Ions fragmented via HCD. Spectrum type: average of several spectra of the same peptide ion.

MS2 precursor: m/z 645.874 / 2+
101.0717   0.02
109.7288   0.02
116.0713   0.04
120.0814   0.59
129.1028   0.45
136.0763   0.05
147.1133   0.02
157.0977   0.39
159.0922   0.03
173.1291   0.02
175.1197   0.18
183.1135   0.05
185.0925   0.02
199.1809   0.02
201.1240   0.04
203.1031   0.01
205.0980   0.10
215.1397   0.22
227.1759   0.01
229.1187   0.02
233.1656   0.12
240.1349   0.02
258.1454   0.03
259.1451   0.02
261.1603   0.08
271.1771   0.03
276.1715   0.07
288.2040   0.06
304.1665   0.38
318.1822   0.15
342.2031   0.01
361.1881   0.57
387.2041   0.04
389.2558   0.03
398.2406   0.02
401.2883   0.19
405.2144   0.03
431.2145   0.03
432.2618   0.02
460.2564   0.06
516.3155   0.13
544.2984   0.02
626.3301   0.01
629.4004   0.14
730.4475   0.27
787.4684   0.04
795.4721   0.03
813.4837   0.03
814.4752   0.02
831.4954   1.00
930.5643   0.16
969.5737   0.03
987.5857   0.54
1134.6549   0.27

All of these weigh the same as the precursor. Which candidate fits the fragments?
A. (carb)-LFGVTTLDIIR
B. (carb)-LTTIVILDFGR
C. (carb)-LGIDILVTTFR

A

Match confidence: 99%
Fragment ions: 120.0814 [imm. F], 129.1028 [a1+], 157.0977 [b1+], 173.1291 [int(VT-CO)], 175.1197 [y1+], 183.1135 [int(VT-H2O)], 185.0925 [int(TT-H2O)], 199.1809 [int(II-CO)], 201.1240 [int(VT)], 203.1031 [int(TT)], 205.0980 [int(FG)], 215.1397 [int(TL)], 227.1759 [int(II)], 229.1187 [int(LD)], 240.1349 [int(GVT-H2O)], 258.1454 [int(GVT)], 271.1771 [y2-NH3+], 276.1715 [a2+], 288.2040 [y2+], 304.1665 [b2+], 342.2031 [int(LDI)], 361.1881 [b3+], 401.2883 [y3+], 405.2144 [int(FGVT)], 431.2145 [int(TTLD)], 432.2618 [a4+], 460.2564 [b4+], 516.3155 [y4+], 629.4004 [y5+], 730.4475 [y6+], 813.4837 [y7-H2O+], 814.4752 [y7-NH3+], 831.4954 [y7+], 930.5643 [y8+], 969.5737 [y9-H2O+], 987.5857 [y9+], 1134.6549 [y10+]